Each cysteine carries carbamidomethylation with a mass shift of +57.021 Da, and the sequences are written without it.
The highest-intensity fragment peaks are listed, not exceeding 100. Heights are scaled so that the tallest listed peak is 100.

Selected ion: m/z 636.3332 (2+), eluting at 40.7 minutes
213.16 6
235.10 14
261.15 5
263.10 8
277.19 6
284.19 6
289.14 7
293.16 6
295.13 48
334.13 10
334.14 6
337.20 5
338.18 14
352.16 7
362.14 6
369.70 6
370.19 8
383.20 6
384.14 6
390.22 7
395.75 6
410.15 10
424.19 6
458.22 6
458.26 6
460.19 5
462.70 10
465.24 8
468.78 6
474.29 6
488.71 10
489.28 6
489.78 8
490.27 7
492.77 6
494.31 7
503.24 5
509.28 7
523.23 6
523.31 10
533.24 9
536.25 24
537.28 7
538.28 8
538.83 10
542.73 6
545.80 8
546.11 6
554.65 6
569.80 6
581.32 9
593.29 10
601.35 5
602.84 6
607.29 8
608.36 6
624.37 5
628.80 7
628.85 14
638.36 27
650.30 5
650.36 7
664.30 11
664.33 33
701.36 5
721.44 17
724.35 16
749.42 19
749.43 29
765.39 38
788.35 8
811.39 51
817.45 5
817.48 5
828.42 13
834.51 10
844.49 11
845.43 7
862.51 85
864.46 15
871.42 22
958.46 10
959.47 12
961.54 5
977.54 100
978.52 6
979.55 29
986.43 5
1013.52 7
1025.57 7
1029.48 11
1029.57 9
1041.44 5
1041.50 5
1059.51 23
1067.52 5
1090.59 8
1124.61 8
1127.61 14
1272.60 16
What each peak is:
mz,ion
295.13,y2
410.15,y3
958.46,y9
1059.51,y10
213.16,b2
749.43,b8
862.51,b9
977.54,b10
489.28,b10²⁺
1124.61,b11
1041.50,y10-H2O
844.49,b9-H2O
834.51,a9
Top candidate: LVTAHGGLIDFE (confidence 99%)
Mods: none; Elemental formula: C58H90N14O18; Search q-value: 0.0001; Protein's organism: Caulobacter vibrioides; Peptide ends: one end was not made by the enzyme

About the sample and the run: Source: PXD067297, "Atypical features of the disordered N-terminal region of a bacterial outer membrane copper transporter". Sample origin: Caulobacter vibrioides NA1000. Sample conditions: strain: NA1000; medium: PYE. Protease for the digest: trypsin. The data come from timsTOF Pro.